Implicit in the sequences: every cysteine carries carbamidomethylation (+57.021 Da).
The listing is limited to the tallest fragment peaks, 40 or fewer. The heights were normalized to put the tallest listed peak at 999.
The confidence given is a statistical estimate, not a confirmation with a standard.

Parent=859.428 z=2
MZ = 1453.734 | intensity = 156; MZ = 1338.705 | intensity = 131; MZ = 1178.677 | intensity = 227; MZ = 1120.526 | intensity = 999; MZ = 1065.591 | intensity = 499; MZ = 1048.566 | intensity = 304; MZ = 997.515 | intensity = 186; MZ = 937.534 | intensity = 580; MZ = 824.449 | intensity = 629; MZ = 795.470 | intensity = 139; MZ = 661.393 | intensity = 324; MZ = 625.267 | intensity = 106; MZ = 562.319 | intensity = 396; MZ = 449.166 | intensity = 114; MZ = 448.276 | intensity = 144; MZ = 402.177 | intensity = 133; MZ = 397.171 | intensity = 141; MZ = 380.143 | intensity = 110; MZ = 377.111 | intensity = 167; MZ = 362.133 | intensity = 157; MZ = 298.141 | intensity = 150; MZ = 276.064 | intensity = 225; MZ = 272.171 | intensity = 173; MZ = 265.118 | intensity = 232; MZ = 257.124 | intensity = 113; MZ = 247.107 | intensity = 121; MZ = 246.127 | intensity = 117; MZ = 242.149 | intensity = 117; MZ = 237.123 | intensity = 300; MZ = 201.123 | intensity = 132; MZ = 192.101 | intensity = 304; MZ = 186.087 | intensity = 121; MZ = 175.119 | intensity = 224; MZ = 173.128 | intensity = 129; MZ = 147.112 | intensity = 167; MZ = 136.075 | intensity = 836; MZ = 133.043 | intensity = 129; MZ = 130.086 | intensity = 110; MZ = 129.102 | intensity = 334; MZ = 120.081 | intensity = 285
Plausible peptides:
1) YTDCLQLYVNSTLK | near certain, 99%
Modified residues: only the fixed ones | Theoretical neutral mass: 1716.8393 Da | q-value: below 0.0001 | Species: Mus musculus | Stretches of unproven order: Y1-T2, S11-L13
Fragment ions: 129.10 -> y1-H2O, 130.09 -> y1-NH3, 133.04 -> Imm-C(cam), 136.08 -> Imm-Y, 147.11 -> y1, 237.12 -> a2, 242.15 -> int LQ, 247.11 -> b2-H2O, 265.12 -> b2, 276.06 -> int DC, 362.13 -> b3-H2O, 377.11 -> int TDC, 380.14 -> b3, 402.18 -> int CLQ, 448.28 -> y4, 562.32 -> y5, 661.39 -> y6, 824.45 -> y7, 937.53 -> y8, 1048.57 -> y9-NH3, 1065.59 -> y9, 1178.68 -> y10, 1338.71 -> y11, 1453.73 -> y12

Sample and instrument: Organism(s): Mus musculus. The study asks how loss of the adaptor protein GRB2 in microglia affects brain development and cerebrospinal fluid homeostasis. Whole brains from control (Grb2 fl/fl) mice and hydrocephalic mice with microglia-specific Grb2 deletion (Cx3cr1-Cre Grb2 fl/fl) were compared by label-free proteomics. Sample details: material: whole brain; genotype: wild type (Grb2 fl/fl control). Proteins were proteolysed with trypsin. The fragmentation method was HCD, and the measurements were made on Q Exactive Plus.